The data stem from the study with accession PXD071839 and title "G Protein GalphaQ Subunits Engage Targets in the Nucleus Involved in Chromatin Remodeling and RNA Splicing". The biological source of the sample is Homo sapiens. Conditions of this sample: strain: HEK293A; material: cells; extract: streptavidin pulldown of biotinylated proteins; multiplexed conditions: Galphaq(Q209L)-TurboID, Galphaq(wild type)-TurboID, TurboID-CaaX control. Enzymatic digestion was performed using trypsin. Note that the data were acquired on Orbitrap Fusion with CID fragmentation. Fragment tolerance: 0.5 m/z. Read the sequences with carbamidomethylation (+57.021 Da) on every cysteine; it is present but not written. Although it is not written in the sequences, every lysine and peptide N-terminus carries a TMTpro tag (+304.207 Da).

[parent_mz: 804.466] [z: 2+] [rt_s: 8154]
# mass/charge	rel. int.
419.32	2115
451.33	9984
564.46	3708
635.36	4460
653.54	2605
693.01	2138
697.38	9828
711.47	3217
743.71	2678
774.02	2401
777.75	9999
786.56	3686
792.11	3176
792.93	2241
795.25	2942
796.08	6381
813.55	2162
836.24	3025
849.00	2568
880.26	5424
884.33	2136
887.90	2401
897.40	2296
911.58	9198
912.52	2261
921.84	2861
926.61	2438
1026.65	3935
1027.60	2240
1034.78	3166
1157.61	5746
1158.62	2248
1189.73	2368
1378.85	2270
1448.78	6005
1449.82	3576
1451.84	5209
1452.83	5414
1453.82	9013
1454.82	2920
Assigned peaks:
y1 451.33
y2 564.46
y3 711.47
y5 911.58
y6 1026.65
y7 1189.73
b1 419.32
b3 697.38
b5 897.40
b7 1157.61
parent-H2O²⁺ 795.25
y5 isotope 912.52
y6 isotope 1027.60
b7 isotope 1158.62
Match: NYDLSFLK
P(correct): 99%
Monoisotopic mass: 1606.9216 Da | Share of listed intensity explained: 38% | Protein match: Epidermal growth factor receptor (EGFR, P00533) | Organism: Homo sapiens | Observed mass: 1606.917 Da | Residues whose order the peaks leave open: L4-S5